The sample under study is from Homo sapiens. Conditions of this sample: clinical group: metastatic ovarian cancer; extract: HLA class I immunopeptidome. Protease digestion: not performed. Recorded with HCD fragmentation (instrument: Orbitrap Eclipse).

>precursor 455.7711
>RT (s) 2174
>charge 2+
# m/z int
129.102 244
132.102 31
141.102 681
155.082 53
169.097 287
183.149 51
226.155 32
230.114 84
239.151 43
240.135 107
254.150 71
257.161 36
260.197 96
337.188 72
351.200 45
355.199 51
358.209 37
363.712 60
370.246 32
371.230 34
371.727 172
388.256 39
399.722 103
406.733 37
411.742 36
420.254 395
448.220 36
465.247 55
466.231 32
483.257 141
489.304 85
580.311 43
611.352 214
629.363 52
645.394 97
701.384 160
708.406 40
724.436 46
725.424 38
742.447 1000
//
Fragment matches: 132.102: y1; 260.197: y2; 388.256: y3; 489.304: y4; 645.394: y6; 742.447: y7; 371.727: y7++; 420.254: y8++; 169.097: b2; 370.246: y3-H2O; 371.230: y3-NH3; 724.436: y7-H2O; 725.424: y7-NH3; 411.742: y8-NH3++; 141.102: a2; 155.082: internal-PG; 230.114: internal-TQ; 254.150: internal-PGV; 257.161: internal-QK; 355.199: internal-PGVT; 358.209: internal-TQK; 483.257: internal-PGVTQ; 580.311: internal-PPGVTQ; 611.352: internal-PGVTQK
Assignment: APPGVTQKL
P(correct): 0.99
Chemical formula: C41H71N11O12 | Calculated monoisotopic mass: 909.5284 Da | Mass error: -0.8 ppm | Bonds covered: 7 of 8 | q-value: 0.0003 | Species: Homo sapiens | Stretches of unproven order: G4-V5